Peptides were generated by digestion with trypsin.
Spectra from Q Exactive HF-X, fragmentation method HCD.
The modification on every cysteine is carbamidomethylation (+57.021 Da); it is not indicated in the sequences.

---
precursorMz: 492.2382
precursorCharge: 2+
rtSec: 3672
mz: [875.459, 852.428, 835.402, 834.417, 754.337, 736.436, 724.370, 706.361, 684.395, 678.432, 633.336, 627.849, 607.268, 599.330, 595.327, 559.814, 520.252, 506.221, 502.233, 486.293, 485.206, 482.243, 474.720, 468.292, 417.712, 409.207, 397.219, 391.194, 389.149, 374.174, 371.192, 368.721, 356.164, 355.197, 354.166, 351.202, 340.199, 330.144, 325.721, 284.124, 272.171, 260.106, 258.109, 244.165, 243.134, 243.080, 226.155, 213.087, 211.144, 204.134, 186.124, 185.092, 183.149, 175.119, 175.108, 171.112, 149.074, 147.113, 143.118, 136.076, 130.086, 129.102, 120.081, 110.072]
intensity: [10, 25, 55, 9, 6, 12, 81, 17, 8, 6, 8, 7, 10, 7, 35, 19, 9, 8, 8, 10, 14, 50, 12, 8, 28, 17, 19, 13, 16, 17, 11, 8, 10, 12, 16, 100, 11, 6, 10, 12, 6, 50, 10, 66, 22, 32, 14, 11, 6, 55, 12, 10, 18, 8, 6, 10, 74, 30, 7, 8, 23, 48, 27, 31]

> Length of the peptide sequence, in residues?
It contains 8 residues.

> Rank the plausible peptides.
MQELMFGK
Probability: 99%

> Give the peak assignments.
147.113 → y1
204.134 → y2
351.202 → y3
482.243 → y4
595.327 → y5
724.370 → y6
852.428 → y7
260.106 → b2
389.149 → b3
502.233 → b4
129.102 → y1-H2O
130.086 → y1-NH3
186.124 → y2-H2O
706.361 → y6-H2O
834.417 → y7-H2O
835.402 → y7-NH3
417.712 → y7-H2O++
243.080 → b2-NH3
485.206 → b4-NH3
243.134 → int. EL
258.109 → int. QE
356.164 → int. ELM-H2O
371.192 → int. QEL
374.174 → int. ELM
120.081 → immonium F

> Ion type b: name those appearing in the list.
b2, b3 and b4.